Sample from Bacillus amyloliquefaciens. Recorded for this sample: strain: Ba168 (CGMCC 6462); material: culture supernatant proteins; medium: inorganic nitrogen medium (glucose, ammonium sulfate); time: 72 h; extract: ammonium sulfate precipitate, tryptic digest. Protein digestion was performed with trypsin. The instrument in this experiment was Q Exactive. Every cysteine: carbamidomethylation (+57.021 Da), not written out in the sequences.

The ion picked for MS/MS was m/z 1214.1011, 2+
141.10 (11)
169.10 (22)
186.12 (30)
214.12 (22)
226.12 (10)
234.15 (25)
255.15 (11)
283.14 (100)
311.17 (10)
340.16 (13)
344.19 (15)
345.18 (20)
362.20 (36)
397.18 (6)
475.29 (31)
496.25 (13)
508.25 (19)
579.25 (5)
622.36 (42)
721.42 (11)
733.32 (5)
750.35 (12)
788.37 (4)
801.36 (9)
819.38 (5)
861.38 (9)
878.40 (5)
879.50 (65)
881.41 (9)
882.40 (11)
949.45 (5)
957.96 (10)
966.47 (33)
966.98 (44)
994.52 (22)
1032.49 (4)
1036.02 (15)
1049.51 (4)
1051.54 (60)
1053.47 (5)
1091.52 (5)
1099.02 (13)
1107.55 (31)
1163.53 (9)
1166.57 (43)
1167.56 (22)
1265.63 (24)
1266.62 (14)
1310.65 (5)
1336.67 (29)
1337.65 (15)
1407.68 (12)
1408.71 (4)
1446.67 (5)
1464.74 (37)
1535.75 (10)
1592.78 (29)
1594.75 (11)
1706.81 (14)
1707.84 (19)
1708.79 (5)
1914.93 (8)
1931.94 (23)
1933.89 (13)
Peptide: NVPANPQNGAGAAVDGDGTVFIQSK (99%)
Formula: C103H163N31O37
Monoisotopic mass: 2426.1826 Da
Share of listed intensity explained: 78%
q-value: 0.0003
Observed mass: 2426.188 Da
Stretches of unproven order: N1-V2, A4-N5, P6-Q7, G11-A12, G18-T19, S24-K25
Fragment assignments:
141.10,internal-PA-CO
169.10,internal-PA
186.12,a2
214.12,b2
226.12,internal-PQ
234.15,y2
283.14,internal-PAN
311.17,b3
340.16,internal-NPQ
344.19,y3-H2O
345.18,y3-NH3
362.20,y3
475.29,y4
496.25,b5
508.25,internal-PANPQ
622.36,y5
721.42,y6
879.50,y8
957.96,y20-NH3^2
966.47,y20^2
966.98,y20^2 isotope
994.52,y9
1051.54,y10
1091.52,b12
1099.02,y23-NH3^2
1107.55,y23^2
1166.57,y11
1265.63,y12
1336.67,y13
1464.74,y15
1535.75,y16
1592.78,y17
1706.81,y18
1914.93,y20-NH3
1931.94,y20